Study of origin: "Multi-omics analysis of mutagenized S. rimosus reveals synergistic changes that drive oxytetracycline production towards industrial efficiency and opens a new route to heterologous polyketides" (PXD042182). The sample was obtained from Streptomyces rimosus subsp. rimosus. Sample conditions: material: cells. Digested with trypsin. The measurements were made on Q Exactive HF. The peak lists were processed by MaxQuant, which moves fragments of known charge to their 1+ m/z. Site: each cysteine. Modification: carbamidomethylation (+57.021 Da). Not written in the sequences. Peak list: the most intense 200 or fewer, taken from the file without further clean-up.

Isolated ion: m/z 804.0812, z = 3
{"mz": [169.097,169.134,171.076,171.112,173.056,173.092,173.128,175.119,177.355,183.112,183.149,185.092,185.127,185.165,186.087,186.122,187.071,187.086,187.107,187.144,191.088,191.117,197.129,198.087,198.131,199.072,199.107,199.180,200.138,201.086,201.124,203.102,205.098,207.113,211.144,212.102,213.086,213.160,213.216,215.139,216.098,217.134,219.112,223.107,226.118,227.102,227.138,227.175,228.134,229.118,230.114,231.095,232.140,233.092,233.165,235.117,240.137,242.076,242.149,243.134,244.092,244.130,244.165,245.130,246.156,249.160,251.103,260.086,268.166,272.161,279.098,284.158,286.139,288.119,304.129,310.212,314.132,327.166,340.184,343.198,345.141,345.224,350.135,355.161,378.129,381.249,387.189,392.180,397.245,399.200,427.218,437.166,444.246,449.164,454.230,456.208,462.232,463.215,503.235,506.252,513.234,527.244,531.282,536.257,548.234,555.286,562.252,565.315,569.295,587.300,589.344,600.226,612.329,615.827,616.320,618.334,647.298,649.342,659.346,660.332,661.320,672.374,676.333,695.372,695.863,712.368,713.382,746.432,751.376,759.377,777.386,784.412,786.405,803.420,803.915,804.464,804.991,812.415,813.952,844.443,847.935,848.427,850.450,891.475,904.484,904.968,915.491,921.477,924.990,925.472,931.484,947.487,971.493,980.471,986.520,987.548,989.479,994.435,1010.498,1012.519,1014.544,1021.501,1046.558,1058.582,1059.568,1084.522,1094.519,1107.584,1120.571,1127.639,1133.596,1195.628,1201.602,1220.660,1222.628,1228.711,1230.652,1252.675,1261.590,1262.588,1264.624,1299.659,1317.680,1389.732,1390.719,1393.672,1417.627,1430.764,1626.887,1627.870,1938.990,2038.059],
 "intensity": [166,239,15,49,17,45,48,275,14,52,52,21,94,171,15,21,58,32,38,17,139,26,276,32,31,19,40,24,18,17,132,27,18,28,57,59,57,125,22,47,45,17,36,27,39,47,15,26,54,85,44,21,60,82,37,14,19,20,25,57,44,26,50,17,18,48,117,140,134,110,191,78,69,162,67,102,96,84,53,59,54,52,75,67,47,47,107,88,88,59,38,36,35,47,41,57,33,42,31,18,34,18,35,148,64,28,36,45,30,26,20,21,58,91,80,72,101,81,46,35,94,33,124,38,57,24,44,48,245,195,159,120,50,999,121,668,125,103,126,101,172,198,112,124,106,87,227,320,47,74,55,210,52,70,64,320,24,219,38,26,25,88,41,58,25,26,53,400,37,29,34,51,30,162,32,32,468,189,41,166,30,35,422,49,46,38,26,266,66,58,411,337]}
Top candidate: GDSLVMLAAYHGHADTVAALLER
Chance of being right: 0.99
Chemical formula: C105H168N30O33S; Backbone bonds with an ion: 13 of 22; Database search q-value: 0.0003; From protein: Ankyrin repeats (3 copies) (SRIMR7_16680, A0ABY3Z0K8); Residues: 58-80; Taxon: Streptomyces rimosus; Precursor neutral mass: 2409.222 Da; Residues the ladder does not order: G1-D2, A9-Y10, D15-E22
Peak assignments:
* 175.119 = y1
* 987.548 = y9
* 1058.582 = y10
* 1195.628 = y11
* 1252.675 = y12
* 1389.732 = y13
* 695.372 = y13 2+
* 812.415 = y15 2+
* 847.935 = y16 2+
* 904.484 = y17 2+
* 1938.990 = y18
* 2038.059 = y19
* 173.056 = b2
* 260.086 = b3
* 1021.501 = b10
* 242.076 = b3-H2O
* 355.161 = b4-H2O
* 454.230 = b5-H2O